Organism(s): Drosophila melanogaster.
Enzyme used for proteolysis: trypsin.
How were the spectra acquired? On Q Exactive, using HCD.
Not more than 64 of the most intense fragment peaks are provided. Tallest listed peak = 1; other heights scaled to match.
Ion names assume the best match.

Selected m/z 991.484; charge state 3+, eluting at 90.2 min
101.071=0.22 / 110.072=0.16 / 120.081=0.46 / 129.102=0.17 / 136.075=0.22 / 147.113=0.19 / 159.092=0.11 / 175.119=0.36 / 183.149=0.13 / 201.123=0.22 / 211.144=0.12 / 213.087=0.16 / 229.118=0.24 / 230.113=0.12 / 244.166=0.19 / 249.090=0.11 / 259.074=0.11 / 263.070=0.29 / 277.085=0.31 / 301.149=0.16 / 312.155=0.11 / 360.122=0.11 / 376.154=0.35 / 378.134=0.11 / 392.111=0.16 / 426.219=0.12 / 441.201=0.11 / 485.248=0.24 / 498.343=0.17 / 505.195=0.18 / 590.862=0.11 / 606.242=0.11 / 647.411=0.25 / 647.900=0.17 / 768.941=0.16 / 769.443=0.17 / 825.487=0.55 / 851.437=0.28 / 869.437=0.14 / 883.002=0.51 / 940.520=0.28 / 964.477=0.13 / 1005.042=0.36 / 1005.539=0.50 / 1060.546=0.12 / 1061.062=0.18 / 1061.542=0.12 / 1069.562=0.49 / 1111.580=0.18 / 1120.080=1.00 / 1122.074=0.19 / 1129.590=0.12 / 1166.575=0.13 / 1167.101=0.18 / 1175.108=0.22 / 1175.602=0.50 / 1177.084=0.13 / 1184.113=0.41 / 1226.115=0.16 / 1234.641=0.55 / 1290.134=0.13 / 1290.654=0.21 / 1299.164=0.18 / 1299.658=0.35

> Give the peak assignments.
175.12 y1 +R; 498.34 y4 +PLL; 590.86 y10^2; 647.41 y11^2 +I; 768.94 y13^2 +NE; 825.49 y14^2 +L; 883.00 y15^2 +D; 940.52 y16^2 +D; 1005.04 y17^2 +E; 1069.56 y18^2 +E; 1120.08 y19^2 +T; 1184.11 y20^2 +Q; 1234.64 y21^2 +T; 1299.16 y22^2 +E; 229.12 b2 +LD; 376.15 b3 +M[Oxidation]; 505.20 b4 +E; 606.24 b5 +T; 1060.55 y18-18^2; 1061.06 y18-17^2; 1111.58 y19-17^2; 1175.11 y20-18^2; 1175.60 y20-17^2; 1226.12 y21-17^2; 1290.13 y22-18^2; 1290.65 y22-17^2; 312.16 b3-64; 441.20 b4-64; 201.12 a2; 183.15 internal-PL-28; 211.14 internal-PL; 230.11 internal-TQ; 249.09 internal-M[Oxidation]E-28; 259.07 internal-M[Oxidation]E-18; 263.07 internal-DM[Oxidation]; 277.09 internal-M[Oxidation]E; 360.12 internal-M[Oxidation]ET-18; 378.13 internal-M[Oxidation]ET; 392.11 internal-DM[Oxidation]E; 101.07 immonium Q; 769.44 y13^2+i; 1005.54 y17^2+i; 1299.66 y22^2+i

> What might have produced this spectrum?
LDM[Oxidation]ETQTEEDDLNEIRNEVLAPLLR, probability 0.99

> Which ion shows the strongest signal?
That peak, m/z 1120.080, is y19^2: the last 19 residues (TEEDDLNEIRNEVLAPLLR), charge 2+.

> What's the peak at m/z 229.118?
The ion at m/z 229.118 is b2, corresponding to the first 2 residues (LD), charge 1+.

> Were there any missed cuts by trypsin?
Missed sites: 1, after R16.

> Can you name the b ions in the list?
b2, b3, b4 and b5.